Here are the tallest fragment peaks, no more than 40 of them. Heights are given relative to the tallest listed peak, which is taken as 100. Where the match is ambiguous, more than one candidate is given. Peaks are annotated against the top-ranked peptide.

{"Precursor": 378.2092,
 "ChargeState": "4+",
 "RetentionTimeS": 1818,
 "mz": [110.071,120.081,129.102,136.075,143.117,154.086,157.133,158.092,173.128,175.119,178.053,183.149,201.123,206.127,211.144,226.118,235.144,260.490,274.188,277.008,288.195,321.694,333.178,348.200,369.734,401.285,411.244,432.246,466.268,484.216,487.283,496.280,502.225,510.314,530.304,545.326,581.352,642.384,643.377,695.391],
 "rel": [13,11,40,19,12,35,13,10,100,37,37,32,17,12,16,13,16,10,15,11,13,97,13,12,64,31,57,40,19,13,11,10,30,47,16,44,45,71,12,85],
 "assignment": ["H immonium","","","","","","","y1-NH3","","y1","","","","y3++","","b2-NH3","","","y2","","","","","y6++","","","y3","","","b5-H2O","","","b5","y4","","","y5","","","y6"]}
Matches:
1. NKDGSLTVNAVHVR: 0.99
Modified residues: none; Chemical formula: C63H108N22O21; Precursor mass error: +1.2 ppm; Explained intensity: 33%; Backbone bonds with an ion: 7 of 13; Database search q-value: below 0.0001; From protein: Secreted protein (RAM_03835, A0A9R0NRF1); Residues: 180-193

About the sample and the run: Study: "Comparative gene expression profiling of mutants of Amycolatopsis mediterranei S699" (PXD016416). The sample comes from Amycolatopsis mediterranei S699. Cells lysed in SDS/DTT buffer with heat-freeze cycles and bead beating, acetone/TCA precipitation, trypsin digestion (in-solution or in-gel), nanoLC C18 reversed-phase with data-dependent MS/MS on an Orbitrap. Recorded for this sample: material: cells. Protease used: trypsin. Instrument used: Q Exactive.